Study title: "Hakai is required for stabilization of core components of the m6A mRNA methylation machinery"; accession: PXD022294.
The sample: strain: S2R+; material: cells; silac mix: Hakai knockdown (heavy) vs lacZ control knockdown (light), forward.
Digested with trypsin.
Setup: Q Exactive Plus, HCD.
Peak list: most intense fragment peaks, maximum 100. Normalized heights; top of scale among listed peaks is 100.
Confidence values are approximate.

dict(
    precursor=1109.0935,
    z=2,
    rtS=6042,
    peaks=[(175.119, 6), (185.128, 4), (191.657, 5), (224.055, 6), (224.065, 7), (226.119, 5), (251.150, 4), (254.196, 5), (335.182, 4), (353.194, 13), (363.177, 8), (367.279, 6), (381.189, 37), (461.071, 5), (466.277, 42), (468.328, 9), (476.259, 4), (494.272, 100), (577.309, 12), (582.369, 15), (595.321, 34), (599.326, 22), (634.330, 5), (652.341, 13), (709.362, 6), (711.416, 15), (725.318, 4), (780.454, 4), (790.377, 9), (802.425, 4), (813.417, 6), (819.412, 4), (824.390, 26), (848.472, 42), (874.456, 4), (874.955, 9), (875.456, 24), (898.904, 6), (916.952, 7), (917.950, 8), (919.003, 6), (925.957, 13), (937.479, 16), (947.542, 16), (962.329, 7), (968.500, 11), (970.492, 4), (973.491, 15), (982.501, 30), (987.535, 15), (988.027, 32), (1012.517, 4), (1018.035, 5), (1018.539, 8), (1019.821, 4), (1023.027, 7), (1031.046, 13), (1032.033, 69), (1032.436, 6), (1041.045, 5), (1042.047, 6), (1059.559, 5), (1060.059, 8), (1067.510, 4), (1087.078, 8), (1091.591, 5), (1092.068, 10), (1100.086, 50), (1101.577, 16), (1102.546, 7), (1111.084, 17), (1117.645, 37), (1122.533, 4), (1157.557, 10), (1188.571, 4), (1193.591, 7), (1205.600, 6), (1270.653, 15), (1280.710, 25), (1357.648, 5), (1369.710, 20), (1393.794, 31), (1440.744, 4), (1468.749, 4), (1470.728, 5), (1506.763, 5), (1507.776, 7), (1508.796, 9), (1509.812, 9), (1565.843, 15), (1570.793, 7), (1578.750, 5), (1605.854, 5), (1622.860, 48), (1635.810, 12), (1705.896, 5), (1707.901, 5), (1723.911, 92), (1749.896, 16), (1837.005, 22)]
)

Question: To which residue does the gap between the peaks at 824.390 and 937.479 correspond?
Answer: The residue mass of leucine or isoleucine (L/I) is 113.084, which matches the gap of 113.089.

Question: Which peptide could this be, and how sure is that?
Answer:
1. VGSHITGGDLYGLVHENTLVK[Label:13C(6)15N(2)] (secure, 99%)

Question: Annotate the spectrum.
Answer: 226.119 is b3-H2O, 251.150 is int. HI, 254.196 is y2, 353.194 is a4, 363.177 is b4-H2O, 367.279 is y3, 381.189 is b4, 466.277 is a5, 468.328 is y4, 476.259 is b5-H2O, 494.272 is b5, 577.309 is b6-H2O, 582.369 is y5, 595.321 is b6, 634.330 is b7-H2O, 652.341 is b7, 709.362 is b8, 711.416 is y6, 824.390 is b9, 848.472 is y7, 916.952 is b18-H2O²⁺, 919.003 is y17²⁺, 925.957 is b18²⁺, 937.479 is b10, 947.542 is y8, 973.491 is b19-H2O²⁺, 982.501 is b19²⁺, 987.535 is y18²⁺, 1023.027 is b20-H2O²⁺, 1031.046 is y19²⁺, 1032.033 is b20²⁺, 1059.559 is y20²⁺, 1060.059 is y20²⁺ iso1, 1100.086 is prec-H2O²⁺, 1117.645 is y10, 1157.557 is b12, 1270.653 is b13, 1280.710 is y11, 1369.710 is b14, 1393.794 is y12, 1506.763 is b15, 1507.776 is b15 iso1, 1565.843 is y14, 1622.860 is y15, 1635.810 is b16, 1705.896 is y16-H2O, 1723.911 is y16, 1837.005 is y17

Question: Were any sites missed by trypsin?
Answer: Zero.